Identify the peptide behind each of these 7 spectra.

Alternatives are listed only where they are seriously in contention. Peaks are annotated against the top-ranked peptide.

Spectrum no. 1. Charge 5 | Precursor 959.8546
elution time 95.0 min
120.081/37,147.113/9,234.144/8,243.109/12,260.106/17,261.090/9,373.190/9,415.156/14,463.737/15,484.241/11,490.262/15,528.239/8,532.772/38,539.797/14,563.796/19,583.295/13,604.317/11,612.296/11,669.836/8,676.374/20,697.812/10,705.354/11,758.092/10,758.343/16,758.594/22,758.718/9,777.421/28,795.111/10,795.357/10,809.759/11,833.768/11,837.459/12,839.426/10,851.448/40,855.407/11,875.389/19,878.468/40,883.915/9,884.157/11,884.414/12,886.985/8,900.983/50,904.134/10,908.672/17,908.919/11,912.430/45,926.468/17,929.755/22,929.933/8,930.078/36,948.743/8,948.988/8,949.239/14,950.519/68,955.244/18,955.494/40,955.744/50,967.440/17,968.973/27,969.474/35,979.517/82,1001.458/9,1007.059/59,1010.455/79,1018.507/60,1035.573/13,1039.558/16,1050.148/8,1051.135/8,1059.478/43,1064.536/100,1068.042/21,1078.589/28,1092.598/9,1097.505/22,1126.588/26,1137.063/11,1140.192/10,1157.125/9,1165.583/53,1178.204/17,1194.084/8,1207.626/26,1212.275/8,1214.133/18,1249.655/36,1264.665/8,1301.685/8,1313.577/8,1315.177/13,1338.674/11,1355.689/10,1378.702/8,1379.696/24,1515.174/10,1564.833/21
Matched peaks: [(147.11, "y1 +K"), (234.14, "y2 +S"), (484.24, "y4 +SY"), (612.30, "y5 +Q"), (839.43, "y7 +NI"), (1064.54, "y9 +PQ"), (532.77, "y9^2+"), (1165.58, "y10 +T"), (583.30, "y10^2+"), (1378.70, "y12 +NV"), (260.11, "b2 +MQ"), (373.19, "b3 +I"), (875.39, "b21^3+"), (967.44, "b23^3+ +YI"), (1515.17, "b24^2+ +E"), (1010.46, "b24^3+"), (1059.48, "b25^3+ +F"), (120.08, "Imm-F")]
Best candidate: MQIYKPYRASAHDMC[Carbamidomethyl]RFHSEDYIEFLQNVTPQNIQSYSK
ID confidence: very likely, 90%
Alternatives: none close
Monoisotopic mass: 4794.2418 Da; Mass error: -1.1 ppm; Cleavages seen: 14 of 38

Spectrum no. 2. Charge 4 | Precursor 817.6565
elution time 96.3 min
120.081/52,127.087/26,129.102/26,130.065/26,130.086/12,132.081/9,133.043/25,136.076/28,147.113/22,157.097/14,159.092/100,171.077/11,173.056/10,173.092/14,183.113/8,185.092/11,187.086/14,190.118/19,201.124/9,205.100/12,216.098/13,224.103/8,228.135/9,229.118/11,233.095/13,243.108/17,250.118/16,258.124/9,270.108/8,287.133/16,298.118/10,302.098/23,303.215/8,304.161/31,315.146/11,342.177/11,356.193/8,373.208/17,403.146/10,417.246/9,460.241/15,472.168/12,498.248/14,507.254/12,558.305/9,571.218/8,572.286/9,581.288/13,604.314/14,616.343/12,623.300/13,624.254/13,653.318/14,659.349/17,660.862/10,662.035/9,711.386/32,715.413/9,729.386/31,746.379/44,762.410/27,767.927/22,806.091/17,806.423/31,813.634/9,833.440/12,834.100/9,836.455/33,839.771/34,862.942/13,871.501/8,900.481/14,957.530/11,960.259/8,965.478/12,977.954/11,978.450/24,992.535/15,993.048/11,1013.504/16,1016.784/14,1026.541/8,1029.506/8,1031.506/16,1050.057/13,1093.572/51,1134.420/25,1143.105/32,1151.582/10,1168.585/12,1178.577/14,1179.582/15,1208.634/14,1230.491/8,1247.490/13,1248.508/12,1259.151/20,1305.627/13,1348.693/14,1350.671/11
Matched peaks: [(147.11, "y1 +K"), (303.22, "y2 +R"), (604.31, "y11^2+"), (660.86, "y12^2+ +I"), (711.39, "y13^2+ +T"), (767.93, "y14^2+ +I"), (836.46, "y15^2+ +H"), (900.48, "y16^2+ +Q"), (992.54, "y18^2+ +AL"), (662.04, "y18^3+"), (1050.06, "y19^2+ +D"), (1093.57, "y20^2+ +S"), (729.39, "y20^3+"), (1143.11, "y21^2+ +V"), (762.41, "y21^3+"), (1208.63, "y22^2+ +M"), (806.09, "y22^3+"), (1259.15, "y23^2+ +T"), (839.77, "y23^3+"), (229.12, "b2 +LD"), (129.10, "y1-18"), (130.09, "y1-17"), (571.22, "b5-17"), (201.12, "a2"), (136.08, "Imm-Y"), (806.42, "y22^3+ M+1")]
Best candidate: LDMNNYTMVSDALQHITIGPPAHSRSDRK
ID confidence: near certain, 99%
Alternatives: none close
Monoisotopic mass: 3266.5925 Da; Mass error: +1.4 ppm; Cleavages seen: 15 of 28

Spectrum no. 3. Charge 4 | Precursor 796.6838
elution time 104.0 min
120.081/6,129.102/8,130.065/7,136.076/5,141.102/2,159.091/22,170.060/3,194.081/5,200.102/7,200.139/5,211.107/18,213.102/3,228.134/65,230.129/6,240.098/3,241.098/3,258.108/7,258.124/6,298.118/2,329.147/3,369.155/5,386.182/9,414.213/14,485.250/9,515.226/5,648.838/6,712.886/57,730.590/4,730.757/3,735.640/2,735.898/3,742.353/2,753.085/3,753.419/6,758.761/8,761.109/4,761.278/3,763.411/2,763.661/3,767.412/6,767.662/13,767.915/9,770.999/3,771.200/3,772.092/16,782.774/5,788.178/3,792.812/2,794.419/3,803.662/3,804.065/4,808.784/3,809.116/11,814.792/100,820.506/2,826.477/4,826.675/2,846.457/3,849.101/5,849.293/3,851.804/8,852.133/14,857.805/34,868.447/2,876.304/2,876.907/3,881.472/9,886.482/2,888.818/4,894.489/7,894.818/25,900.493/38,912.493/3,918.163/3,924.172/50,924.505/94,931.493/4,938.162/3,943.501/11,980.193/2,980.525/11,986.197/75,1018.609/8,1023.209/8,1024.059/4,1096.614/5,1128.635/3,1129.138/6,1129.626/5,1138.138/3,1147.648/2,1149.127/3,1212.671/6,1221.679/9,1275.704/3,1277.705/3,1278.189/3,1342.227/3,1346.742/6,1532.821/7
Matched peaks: [(820.51, "y6"), (1096.61, "y8 +FE"), (712.89, "y11^2+ +GRD"), (758.76, "y19^3+"), (1221.68, "y21^2+ +PA"), (814.79, "y21^3+"), (857.81, "y22^3+ +E"), (900.49, "y23^3+ +Q"), (924.17, "y24^3+ +A"), (986.20, "y25^3+ +W"), (228.13, "b2 +VQ"), (414.21, "b3 +W"), (485.25, "b4 +A"), (742.35, "b6 +QE"), (129.10, "y1-18"), (1024.06, "y17-17^2+"), (1128.64, "y19-18^2+"), (1212.67, "y21-18^2+"), (211.11, "b2-17"), (200.14, "a2"), (200.10, "internal-AQ"), (230.13, "internal-WA-28"), (240.10, "internal-QE-18"), (258.11, "internal-QE"), (258.12, "internal-WA"), (329.15, "internal-AQE"), (386.18, "internal-QWA"), (515.23, "internal-WAQE"), (120.08, "Imm-F"), (136.08, "Imm-Y"), (159.09, "Imm-W"), (924.51, "y24^3+ M+1"), (1129.14, "y19-18^2+ M+1")]
Best candidate: VQWAQEPAPIAIARLDGRDFEYLIRQK
ID confidence: very likely, 90%
Alternatives: none close
Monoisotopic mass: 3182.6989 Da; Mass error: +2.3 ppm; Cleavages seen: 9 of 26

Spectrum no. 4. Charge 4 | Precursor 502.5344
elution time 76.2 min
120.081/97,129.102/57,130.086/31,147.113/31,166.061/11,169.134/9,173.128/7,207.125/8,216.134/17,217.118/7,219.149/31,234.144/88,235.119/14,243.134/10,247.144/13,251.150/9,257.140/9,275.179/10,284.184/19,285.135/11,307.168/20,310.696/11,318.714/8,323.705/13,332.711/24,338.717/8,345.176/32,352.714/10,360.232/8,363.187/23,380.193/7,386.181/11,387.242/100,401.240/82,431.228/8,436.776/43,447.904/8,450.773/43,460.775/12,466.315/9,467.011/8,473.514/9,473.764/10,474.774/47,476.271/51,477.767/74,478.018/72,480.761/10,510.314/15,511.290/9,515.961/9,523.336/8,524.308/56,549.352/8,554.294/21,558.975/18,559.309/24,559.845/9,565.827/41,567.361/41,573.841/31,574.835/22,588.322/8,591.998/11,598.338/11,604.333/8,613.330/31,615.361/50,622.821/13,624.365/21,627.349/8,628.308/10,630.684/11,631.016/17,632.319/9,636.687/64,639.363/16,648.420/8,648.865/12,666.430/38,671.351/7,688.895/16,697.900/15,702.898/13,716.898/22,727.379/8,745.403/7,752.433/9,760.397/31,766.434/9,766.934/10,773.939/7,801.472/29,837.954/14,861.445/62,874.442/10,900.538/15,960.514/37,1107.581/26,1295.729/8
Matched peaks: [(147.11, "y1 +K"), (234.14, "y2 +S"), (363.19, "y3 +E"), (476.27, "y4 +L"), (613.33, "y5 +H"), (307.17, "y5^2+"), (760.40, "y6 +F"), (861.45, "y7 +T"), (431.23, "y7^2+"), (960.51, "y8 +V"), (480.76, "y8^2+"), (1107.58, "y9 +F"), (554.29, "y9^2+"), (622.82, "y10^2+ +H"), (671.35, "y11^2+ +P"), (447.90, "y11^3+"), (604.33, "y15^3+"), (636.69, "y16^3+ +P"), (477.77, "y16^4+"), (466.32, "b4"), (666.43, "b6 +VT"), (900.54, "b8 +PH"), (450.77, "b8^2+"), (524.31, "b9^2+ +F"), (573.84, "b10^2+ +V"), (624.37, "b11^2+ +T"), (697.90, "b12^2+ +F"), (766.43, "b13^2+ +H"), (511.29, "b13^3+"), (592.00, "b15^3+ +LE"), (129.10, "y1-18"), (130.09, "y1-17"), (216.13, "y2-18"), (217.12, "y2-17"), (345.18, "y3-18"), (648.42, "b6-18"), (615.36, "b11-18^2+"), (688.90, "b12-18^2+"), (169.13, "a2"), (207.13, "internal-PH-28"), (219.15, "internal-FV-28"), (235.12, "internal-PH"), (243.13, "internal-LE"), (247.14, "internal-FV"), (251.15, "internal-HL"), (257.14, "internal-HF-28"), (285.14, "internal-HF"), (380.19, "internal-HLE"), (386.18, "internal-TFH"), (567.36, "internal-PLRVT"), (120.08, "Imm-F"), (478.02, "y16^4+ M+1"), (766.93, "b13^2+ M+1")]
Best candidate: VPLRVTPHFVTFHLESK
ID confidence: very likely, 95%
Alternatives: none close
Monoisotopic mass: 2006.1102 Da; Mass error: -0.8 ppm; Cleavages seen: 14 of 16

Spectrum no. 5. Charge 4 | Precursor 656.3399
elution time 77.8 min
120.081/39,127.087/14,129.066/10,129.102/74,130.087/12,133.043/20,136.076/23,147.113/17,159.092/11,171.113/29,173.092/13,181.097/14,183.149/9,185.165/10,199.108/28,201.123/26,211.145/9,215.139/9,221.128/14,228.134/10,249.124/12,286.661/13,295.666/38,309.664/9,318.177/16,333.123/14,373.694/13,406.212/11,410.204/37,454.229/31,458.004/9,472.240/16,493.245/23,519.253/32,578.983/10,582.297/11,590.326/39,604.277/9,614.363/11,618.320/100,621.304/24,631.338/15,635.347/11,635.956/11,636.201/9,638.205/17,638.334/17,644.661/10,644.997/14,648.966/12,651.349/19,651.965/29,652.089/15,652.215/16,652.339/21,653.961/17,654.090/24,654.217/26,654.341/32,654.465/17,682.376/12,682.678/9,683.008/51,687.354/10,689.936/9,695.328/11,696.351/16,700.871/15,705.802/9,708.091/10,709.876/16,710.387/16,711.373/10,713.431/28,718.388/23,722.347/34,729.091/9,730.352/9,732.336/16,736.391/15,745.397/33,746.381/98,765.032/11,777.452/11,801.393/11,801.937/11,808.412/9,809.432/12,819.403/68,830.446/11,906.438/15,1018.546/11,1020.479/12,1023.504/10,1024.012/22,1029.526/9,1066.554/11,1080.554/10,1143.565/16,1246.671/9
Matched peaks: [(147.11, "y1 +K"), (406.21, "y3 +C[Carbamidomethyl]V"), (493.25, "y4 +S"), (621.30, "y5 +Q"), (722.35, "y6 +T"), (819.40, "y7 +P"), (410.20, "y7^2+"), (906.44, "y8 +S"), (1020.48, "y9 +N"), (472.24, "b4"), (682.38, "b6 +PL"), (709.88, "b12^2+"), (745.40, "b13^2+ +A"), (801.94, "b14^2+ +L"), (129.10, "y1-18"), (130.09, "y1-17"), (604.28, "y5-17"), (801.39, "y7-18"), (454.23, "b4-18"), (777.45, "b7-18"), (700.87, "b12-18^2+"), (736.39, "b13-18^2+"), (201.12, "a2"), (652.09, "parent-17^4+"), (133.04, "Imm-C(cam)"), (159.09, "Imm-W"), (652.34, "parent-17^4+ M+1")]
Best candidate: EVKDPLIVSHWNALNSPTQSC[Carbamidomethyl]VK
ID confidence: near certain, 99%
Alternatives: none close
Monoisotopic mass: 2621.3272 Da; Mass error: +1.3 ppm; Cleavages seen: 12 of 22

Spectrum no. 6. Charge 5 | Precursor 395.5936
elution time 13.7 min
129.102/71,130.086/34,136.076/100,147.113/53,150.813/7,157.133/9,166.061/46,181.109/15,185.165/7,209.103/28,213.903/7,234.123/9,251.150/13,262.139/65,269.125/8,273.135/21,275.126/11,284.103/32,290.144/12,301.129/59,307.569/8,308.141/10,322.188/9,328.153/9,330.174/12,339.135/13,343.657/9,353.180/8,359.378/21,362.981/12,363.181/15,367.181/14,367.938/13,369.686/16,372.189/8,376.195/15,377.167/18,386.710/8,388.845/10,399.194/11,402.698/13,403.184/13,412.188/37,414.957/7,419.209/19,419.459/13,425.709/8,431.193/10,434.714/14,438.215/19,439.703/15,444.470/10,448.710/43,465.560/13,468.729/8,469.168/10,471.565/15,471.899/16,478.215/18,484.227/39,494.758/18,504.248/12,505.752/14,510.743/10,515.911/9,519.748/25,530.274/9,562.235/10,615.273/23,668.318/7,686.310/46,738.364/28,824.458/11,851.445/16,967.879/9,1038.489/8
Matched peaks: [(147.11, "y1 +K"), (262.14, "y2 +D"), (377.17, "y3 +D"), (478.22, "y4 +T"), (615.27, "y5 +H"), (308.14, "y5^2+"), (686.31, "y6 +A"), (343.66, "y6^2+"), (412.19, "y7^2+ +H"), (275.13, "y7^3+"), (468.73, "y8^2+ +L"), (504.25, "y9^2+ +A"), (362.98, "y17^5+"), (301.13, "b2 +YH"), (448.71, "b8^2+"), (484.23, "b9^2+ +A"), (1038.49, "b10 +A"), (519.75, "b10^2+"), (129.10, "y1-18"), (130.09, "y1-17"), (403.18, "y7-18^2+"), (439.70, "b8-18^2+"), (510.74, "b10-18^2+"), (273.14, "a2"), (181.11, "internal-HA-28"), (209.10, "internal-HA"), (251.15, "internal-LH"), (322.19, "internal-ALH"), (469.17, "internal-HTDD"), (136.08, "Imm-Y"), (363.18, "y17^5+ M+1")]
Best candidate: YHHGRSSAAALHAHTDDK
ID confidence: near certain, 99%
Alternatives: none close
Monoisotopic mass: 1972.9252 Da; Mass error: +3.2 ppm; Cleavages seen: 12 of 17

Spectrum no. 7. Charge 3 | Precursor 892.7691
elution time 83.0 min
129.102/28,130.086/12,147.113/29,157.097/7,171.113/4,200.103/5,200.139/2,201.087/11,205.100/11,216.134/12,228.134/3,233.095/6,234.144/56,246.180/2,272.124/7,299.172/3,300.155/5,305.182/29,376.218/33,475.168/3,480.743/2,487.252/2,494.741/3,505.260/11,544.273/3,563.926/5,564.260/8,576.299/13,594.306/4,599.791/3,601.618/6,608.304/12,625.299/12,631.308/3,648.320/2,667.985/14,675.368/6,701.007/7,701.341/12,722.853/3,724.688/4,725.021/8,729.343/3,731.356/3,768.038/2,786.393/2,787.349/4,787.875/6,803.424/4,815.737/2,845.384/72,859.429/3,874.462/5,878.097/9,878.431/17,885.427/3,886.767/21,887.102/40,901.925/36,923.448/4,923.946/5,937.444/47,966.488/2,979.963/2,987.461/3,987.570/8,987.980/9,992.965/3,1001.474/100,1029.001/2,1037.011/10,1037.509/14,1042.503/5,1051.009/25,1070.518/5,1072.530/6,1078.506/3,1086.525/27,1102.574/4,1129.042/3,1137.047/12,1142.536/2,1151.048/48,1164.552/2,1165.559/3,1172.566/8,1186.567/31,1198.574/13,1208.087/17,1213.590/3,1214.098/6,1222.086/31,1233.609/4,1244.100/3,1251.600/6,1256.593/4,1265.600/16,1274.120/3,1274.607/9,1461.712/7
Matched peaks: [(147.11, "y1 +K"), (234.14, "y2 +S"), (305.18, "y3 +A"), (376.22, "y4 +A"), (505.26, "y5 +E"), (576.30, "y6 +A"), (675.37, "y7 +V"), (803.42, "y8 +Q"), (874.46, "y9 +A"), (1102.57, "y11 +DL"), (1233.61, "y12 +M"), (1461.71, "y14 +PM"), (731.36, "y14^2+"), (233.10, "b2 +TM"), (494.74, "b10^2+"), (544.27, "b11^2+ +V"), (608.30, "b12^2+ +Q"), (787.88, "b15^2+ +PMM"), (845.38, "b16^2+ +D"), (901.93, "b17^2+ +L"), (937.44, "b18^2+ +A"), (1001.47, "b19^2+ +Q"), (1051.01, "b20^2+ +V"), (1086.53, "b21^2+ +A"), (1151.05, "b22^2+ +E"), (1186.57, "b23^2+ +A"), (1222.09, "b24^2+ +A"), (1265.60, "b25^2+ +S"), (129.10, "y1-18"), (130.09, "y1-17"), (216.13, "y2-18"), (487.25, "y5-18"), (786.39, "y8-17"), (1214.10, "y24-17^2+"), (1070.52, "b11-17"), (1198.57, "b12-17"), (599.79, "b12-17^2+"), (648.32, "b13-17^2+"), (992.97, "b19-17^2+"), (1042.50, "b20-17^2+"), (1142.54, "b22-17^2+"), (1256.59, "b25-18^2+"), (205.10, "a2"), (886.77, "parent-18^3+"), (887.10, "parent-17^3+"), (171.11, "internal-VA"), (200.10, "internal-AQ"), (200.14, "internal-QV-28"), (201.09, "internal-AE"), (228.13, "internal-QV"), (272.12, "internal-AEA"), (299.17, "internal-AQV"), (300.16, "internal-DLA"), (475.17, "internal-PMMD")]
Best candidate: TMGGGGRSRQVQPMMDLAQVAEAASK
ID confidence: near certain, 99%
Alternatives: none close
Monoisotopic mass: 2675.2942 Da; Mass error: -3.2 ppm; Cleavages seen: 16 of 25

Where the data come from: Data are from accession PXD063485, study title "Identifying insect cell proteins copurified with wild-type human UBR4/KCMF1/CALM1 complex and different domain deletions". The analysed material came from Trichoplusia ni. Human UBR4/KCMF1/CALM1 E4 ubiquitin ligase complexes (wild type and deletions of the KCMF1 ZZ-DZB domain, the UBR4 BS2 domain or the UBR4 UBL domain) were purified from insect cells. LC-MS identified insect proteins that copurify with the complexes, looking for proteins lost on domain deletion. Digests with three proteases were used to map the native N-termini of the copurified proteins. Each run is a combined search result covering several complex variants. Sample conditions: strain: High Five cells; material: purified recombinant human UBR4/KCMF1/CALM1 complex with copurified insect proteins; extract: HisTrap affinity and size-exclusion purification. Proteins were digested with trypsin. The instrument was Orbitrap Exploris 480, and the fragmentation method was HCD.